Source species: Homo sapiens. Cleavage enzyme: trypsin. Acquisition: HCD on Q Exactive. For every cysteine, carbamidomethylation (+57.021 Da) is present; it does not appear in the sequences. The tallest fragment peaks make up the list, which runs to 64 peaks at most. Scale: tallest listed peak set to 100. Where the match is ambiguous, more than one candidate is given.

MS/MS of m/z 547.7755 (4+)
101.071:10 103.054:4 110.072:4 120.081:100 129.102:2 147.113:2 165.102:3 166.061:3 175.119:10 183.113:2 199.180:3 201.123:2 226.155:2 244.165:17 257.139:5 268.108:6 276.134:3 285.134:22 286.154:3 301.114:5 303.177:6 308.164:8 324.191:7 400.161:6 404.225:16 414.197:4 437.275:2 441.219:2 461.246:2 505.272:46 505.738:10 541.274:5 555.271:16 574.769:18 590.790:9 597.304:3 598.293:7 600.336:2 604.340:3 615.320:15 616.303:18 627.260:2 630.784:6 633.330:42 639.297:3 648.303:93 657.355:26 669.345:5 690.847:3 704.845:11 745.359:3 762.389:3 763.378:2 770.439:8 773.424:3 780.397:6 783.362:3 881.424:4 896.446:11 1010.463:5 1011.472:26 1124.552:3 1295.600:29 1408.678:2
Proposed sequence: FHDLRPDEVADLFQTTQR
Conf.: 99%
Elemental formula: C96H146N28O31
Calculated monoisotopic mass: 2187.0709 Da
Explained intensity: 73%
Bonds covered: 14 of 17
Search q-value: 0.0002
Protein: Bis(5'-adenosyl)-triphosphatase (FHIT, P49789)
Protein positions: 47-64
Measured neutral mass: 2187.073 Da
Stretches of unproven order: F1-H2, L4-R5, P6-D7
Peaks accounted for: 175.119 [y1] | 303.177 [y2] | 404.225 [y3] | 505.272 [y4] | 633.330 [y5] | 780.397 [y6] | 285.134 [b2] | 400.161 [b3] | 669.345 [b5] | 881.424 [b7] | 441.219 [b7(2+)] | 1010.463 [b8] | 505.738 [b8(2+)] | 555.271 [b9(2+)] | 590.790 [b10(2+)] | 1295.600 [b11] | 648.303 [b11(2+)] | 1408.678 [b12] | 704.845 [b12(2+)] | 286.154 [y2-17] | 615.320 [y5-18] | 616.303 [y5-17] | 308.164 [y5-18(2+)] | 762.389 [y6-18] | 763.378 [y6-17] | 639.297 [b11-18(2+)] | 257.139 [a2] | 276.134 [int(FQ)] | 627.260 [int(PDEVAD)] | 101.071 [Imm-Q] | 110.072 [Imm-H] | 120.081 [Imm-F]